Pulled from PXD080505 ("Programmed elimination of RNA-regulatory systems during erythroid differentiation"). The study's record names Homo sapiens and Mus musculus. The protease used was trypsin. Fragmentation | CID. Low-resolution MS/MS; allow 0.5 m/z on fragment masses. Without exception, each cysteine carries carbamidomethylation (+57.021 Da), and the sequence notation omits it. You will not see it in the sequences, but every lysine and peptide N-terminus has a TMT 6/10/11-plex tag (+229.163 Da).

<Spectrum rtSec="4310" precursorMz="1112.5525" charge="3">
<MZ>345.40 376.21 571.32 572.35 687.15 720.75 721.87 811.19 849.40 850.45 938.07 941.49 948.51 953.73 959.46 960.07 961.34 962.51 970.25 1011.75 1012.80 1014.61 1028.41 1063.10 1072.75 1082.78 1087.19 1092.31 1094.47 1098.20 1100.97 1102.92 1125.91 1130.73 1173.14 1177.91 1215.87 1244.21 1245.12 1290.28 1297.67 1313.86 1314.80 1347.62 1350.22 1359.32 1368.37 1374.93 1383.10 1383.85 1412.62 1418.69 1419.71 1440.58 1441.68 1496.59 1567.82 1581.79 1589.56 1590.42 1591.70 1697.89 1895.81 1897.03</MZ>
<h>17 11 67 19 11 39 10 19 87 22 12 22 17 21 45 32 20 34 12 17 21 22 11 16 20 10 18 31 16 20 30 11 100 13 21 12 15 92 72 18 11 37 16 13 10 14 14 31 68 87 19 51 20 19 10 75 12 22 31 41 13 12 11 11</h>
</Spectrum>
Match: DTSSNDINGGVEPTPSTVSTPSPSADLLGLR + a sodium ion in place of a proton (+21.982 Da) (site open)
P(correct): 0.40
Measured neutral mass: 3334.636 Da
What each peak is:
- y11, 1125.91
- y25^2+, 1244.21
- b6 or y17^2+, 849.40
- y30^2+ or b28^2+, 1496.59
- b26^2+, 1383.10
- y5, 571.32
- y13, 1313.86
- b7 or b17^2+, 962.51
- y9, 941.49
- b17-18^2+, 953.73
- y5 13C, 572.35
- b12, 1440.58
- y14 or a12, 1412.62
- b24^2+, 1290.28
- y19^2+, 948.51
- y3 or b1, 345.40
- y13 13C, 1314.80
- y23^2+, 1130.73
- y17, 1697.89
- y10, 1028.41
- b12 13C, 1441.68